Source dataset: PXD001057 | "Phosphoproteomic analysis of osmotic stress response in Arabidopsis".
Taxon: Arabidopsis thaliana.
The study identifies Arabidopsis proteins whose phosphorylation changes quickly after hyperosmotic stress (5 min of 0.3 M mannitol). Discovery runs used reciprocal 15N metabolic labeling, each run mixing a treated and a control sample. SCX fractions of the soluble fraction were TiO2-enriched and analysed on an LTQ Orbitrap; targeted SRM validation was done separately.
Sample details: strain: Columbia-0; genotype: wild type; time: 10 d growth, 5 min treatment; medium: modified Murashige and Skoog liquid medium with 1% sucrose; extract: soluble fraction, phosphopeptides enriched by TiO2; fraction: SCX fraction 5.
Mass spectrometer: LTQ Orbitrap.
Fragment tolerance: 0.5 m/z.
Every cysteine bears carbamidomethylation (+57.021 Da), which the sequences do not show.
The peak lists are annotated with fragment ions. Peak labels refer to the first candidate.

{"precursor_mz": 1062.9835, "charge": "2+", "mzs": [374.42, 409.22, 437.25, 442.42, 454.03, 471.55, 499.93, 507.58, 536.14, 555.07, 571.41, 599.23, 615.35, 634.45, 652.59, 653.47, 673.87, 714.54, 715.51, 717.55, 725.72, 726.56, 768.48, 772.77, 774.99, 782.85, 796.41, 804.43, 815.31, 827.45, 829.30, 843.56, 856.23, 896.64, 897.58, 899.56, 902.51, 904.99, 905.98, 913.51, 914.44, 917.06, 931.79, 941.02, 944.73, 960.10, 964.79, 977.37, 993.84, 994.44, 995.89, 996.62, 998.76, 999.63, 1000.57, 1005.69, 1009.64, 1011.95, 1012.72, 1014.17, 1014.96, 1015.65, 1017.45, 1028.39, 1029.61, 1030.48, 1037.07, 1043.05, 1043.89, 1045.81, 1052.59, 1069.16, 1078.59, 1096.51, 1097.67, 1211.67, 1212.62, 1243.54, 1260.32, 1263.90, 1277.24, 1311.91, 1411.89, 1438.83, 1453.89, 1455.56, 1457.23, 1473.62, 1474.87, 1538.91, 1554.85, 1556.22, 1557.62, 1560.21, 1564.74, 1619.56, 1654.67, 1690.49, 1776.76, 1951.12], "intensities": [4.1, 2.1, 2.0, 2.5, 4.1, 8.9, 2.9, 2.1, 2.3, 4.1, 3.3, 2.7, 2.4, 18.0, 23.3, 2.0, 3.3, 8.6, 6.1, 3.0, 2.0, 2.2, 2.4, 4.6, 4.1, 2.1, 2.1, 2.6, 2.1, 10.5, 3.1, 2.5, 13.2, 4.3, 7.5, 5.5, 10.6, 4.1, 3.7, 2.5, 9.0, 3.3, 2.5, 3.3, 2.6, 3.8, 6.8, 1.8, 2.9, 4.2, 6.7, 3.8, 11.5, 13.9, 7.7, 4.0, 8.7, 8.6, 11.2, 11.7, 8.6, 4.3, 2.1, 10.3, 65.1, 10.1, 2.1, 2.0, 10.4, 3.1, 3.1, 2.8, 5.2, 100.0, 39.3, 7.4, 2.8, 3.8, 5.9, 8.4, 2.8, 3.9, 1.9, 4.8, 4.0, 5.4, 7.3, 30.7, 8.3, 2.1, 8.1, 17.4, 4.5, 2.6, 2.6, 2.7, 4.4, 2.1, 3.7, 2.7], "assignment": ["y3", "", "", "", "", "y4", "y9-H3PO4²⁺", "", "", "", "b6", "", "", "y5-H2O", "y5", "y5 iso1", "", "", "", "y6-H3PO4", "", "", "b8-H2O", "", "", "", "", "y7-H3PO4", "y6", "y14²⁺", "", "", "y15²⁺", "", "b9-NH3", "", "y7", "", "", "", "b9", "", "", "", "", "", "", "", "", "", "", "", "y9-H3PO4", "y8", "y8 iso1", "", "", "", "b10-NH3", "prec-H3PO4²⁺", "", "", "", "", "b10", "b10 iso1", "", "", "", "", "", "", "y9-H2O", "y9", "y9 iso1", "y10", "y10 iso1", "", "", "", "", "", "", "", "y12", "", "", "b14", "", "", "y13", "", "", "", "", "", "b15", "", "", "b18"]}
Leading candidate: SVEVGVTNQDPPSYT[Phospho]PQAR (confidence 99%)
Modifications: phosphorylation on T15
Chemical formula: C87H138N25O35P
Monoisotopic mass: 2123.9525 Da
Intensity explained: 62%
Bond coverage: 13 of 18
Protein match: Calcium-dependent protein kinase 9 (CPK9, Q38868)
Location: 23-41
Species: Arabidopsis thaliana
Measured neutral mass: 2123.952 Da